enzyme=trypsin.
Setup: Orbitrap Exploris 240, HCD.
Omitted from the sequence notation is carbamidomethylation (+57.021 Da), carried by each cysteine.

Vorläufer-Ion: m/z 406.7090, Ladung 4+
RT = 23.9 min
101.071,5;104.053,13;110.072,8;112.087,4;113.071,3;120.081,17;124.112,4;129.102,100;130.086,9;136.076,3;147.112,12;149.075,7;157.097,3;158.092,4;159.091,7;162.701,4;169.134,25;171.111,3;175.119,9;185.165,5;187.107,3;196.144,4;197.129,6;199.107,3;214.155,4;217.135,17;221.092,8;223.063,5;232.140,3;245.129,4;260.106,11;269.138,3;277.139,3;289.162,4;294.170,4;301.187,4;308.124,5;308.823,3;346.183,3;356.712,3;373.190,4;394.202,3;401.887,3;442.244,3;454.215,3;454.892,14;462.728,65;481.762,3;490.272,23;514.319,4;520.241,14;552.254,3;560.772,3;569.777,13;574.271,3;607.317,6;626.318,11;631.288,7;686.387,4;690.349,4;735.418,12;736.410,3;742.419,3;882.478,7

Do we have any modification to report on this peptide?
Negative.

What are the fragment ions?
175.119 y1, 232.140 y2, 289.162 y3, 346.183 y4, 574.271 y8, 631.288 y9, 394.202 y10^2+, 462.728 y11^2+, 308.823 y11^3+, 520.241 y12^2+, 569.777 y13^2+, 626.318 y14^2+, 690.349 y15^2+, 245.129 b2, 373.190 b3, 158.092 y1-NH3, 454.215 y11-NH3^2+, 560.772 y13-H2O^2+, 217.135 a2, 101.071 Imm-Q, 104.053 Imm-M, 110.072 Imm-H, 112.087 Imm-R-NH3

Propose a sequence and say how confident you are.
- LMQLVDHRGGGGGGGGR (confidence 99%)